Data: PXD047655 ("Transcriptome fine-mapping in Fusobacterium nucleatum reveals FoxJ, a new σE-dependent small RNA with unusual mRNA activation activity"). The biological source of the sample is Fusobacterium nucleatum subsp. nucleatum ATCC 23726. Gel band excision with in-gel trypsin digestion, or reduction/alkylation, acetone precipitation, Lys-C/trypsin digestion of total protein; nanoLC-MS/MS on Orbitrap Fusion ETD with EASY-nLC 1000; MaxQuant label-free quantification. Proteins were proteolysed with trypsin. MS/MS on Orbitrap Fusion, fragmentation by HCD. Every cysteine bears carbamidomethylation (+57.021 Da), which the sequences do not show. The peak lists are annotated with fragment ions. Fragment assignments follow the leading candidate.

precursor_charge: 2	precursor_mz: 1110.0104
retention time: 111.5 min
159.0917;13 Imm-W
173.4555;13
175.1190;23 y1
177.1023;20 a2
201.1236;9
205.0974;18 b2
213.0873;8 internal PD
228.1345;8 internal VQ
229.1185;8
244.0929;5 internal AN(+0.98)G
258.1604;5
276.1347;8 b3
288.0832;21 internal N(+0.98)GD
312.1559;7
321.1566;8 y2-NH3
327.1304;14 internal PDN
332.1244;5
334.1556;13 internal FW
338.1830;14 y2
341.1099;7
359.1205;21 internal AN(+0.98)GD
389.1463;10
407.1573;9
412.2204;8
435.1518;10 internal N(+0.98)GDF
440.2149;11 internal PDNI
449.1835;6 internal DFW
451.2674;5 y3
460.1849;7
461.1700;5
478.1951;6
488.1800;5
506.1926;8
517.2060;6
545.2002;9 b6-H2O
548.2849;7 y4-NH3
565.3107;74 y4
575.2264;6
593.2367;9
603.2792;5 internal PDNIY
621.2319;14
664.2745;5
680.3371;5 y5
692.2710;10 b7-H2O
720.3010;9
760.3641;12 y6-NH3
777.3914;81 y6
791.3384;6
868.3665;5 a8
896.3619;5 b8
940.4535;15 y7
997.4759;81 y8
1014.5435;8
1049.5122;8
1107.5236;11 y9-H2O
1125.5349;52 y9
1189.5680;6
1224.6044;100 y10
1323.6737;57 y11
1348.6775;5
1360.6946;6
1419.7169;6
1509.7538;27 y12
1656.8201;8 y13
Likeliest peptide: GFAN(+0.98)GDFWVVQGYPDNIYR (confidence 0.95)
Elemental formula: C104H139N25O30; Calculated mass: 2218.0120 Da; Matched intensity: 80%; Species: Fusobacterium nucleatum; Measured neutral mass: 2218.006 Da